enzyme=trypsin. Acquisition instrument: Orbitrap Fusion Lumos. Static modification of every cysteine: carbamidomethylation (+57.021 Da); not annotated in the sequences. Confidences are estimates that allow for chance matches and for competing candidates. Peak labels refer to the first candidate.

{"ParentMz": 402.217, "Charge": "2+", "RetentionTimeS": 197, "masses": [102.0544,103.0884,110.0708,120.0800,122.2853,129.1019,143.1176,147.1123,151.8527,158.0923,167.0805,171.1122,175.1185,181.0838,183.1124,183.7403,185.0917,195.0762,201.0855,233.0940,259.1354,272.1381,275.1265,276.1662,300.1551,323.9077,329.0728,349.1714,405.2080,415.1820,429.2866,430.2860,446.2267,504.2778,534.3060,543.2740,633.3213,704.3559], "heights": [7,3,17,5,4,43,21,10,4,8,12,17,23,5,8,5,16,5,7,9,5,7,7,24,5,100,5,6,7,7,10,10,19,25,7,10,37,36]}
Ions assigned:
  175.12 y1
  276.17 y2
  405.21 y3
  504.28 y4
  633.32 y5
  704.36 y6
  171.11 b2
  300.16 b3
  158.09 y1-NH3
  143.12 a2
  102.05 immonium E
Match: VAEVETR
Certainty: 0.99
Close rivals: none
Modifications: none
Share of listed intensity explained: 38%
Stretches of unproven order: none